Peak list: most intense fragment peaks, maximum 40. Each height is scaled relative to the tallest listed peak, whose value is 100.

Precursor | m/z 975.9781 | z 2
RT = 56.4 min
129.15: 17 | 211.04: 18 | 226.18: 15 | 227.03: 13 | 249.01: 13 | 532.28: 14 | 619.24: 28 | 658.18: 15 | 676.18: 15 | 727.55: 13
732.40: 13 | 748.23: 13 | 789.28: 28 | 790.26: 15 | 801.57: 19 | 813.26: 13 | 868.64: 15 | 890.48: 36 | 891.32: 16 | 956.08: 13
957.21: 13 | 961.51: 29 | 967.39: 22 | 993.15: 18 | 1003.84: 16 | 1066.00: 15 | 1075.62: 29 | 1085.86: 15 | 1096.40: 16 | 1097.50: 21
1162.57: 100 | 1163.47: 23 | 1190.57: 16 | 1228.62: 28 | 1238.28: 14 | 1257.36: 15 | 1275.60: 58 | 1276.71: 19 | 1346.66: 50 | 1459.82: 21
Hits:
1. GSMESLALSNATGLSAEGGAK (99%)
Formula: C79H135N23O32S
Monoisotopic mass: 1949.9364 Da
Mass error: +2.7 ppm
Intensity explained: 58%
Cleavages seen: 10 of 20
Taxon: Mus musculus
Observed mass: 1949.942 Da
Fragment ions:
129.15: 17 y1-H2O | 211.04: 18 ? | 226.18: 15 ? | 227.03: 13 ? | 249.01: 13 ? | 532.28: 14 y6 | 619.24: 28 y7 | 658.18: 15 b7-H2O | 676.18: 15 b7 | 727.55: 13 ?
732.40: 13 y8 | 748.23: 13 ? | 789.28: 28 y9 or b8 | 790.26: 15 ? | 801.57: 19 ? | 813.26: 13 ? | 868.64: 15 ? | 890.48: 36 y10 | 891.32: 16 y10 isotope | 956.08: 13 ?
957.21: 13 ? | 961.51: 29 y11 | 967.39: 22 ? | 993.15: 18 ? | 1003.84: 16 ? | 1066.00: 15 ? | 1075.62: 29 y12 | 1085.86: 15 ? | 1096.40: 16 ? | 1097.50: 21 ?
1162.57: 100 y13 | 1163.47: 23 y13 isotope | 1190.57: 16 ? | 1228.62: 28 ? | 1238.28: 14 ? | 1257.36: 15 ? | 1275.60: 58 y14 | 1276.71: 19 y14 isotope | 1346.66: 50 y15 | 1459.82: 21 y16

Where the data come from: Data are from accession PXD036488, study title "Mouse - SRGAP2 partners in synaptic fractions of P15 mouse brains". The sample under study is from Mus musculus. Recorded for this sample: strain: Swiss; material: brain synaptic membrane fraction; time: postnatal day 15; extract: co-immunoprecipitation, on-bead tryptic digest. Digest: trypsin. Instrument = Orbitrap Fusion; fragmentation = HCD. Fragments were measured at unit resolution, so match them within 0.5 m/z.